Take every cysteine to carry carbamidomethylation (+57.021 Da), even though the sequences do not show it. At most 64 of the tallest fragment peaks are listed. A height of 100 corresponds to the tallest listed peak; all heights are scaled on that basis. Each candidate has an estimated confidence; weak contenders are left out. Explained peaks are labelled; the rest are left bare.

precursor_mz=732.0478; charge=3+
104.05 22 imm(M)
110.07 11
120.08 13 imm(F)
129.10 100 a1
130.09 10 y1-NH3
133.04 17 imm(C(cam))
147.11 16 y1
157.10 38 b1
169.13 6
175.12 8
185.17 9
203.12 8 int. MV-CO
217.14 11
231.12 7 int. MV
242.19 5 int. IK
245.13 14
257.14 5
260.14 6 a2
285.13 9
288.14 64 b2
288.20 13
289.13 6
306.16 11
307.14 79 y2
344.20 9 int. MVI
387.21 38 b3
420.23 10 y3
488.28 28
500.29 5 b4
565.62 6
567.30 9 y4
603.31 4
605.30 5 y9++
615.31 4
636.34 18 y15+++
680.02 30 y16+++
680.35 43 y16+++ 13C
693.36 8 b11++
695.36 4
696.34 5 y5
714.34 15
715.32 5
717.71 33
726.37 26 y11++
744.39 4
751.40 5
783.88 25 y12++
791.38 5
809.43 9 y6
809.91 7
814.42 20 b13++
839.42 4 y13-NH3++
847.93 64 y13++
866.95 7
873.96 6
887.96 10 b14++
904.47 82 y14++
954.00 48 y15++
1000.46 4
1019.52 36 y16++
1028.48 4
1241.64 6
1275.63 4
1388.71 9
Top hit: (+43.01)-IMVIKDIEREDIEFICK
Match confidence: secure, 99%
Not ruled out: -
PTMs: carbamylation on the N-terminus | Chemical formula: C96H160N24O30S2 | Bond coverage: 13 of 16 | Taxon: Homo sapiens | Stretches of unproven order: I7-E8, R9-D11

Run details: The specimen is from Homo sapiens. Recorded for this sample: clinical group: histologically normal; time: fetal; material: ovary; extract: basic reversed-phase peptide fractionation; method: basic reversed-phase fractionation, LTQ Orbitrap Velos; fraction: 22. The protease here was trypsin. Precursor fragmentation: HCD.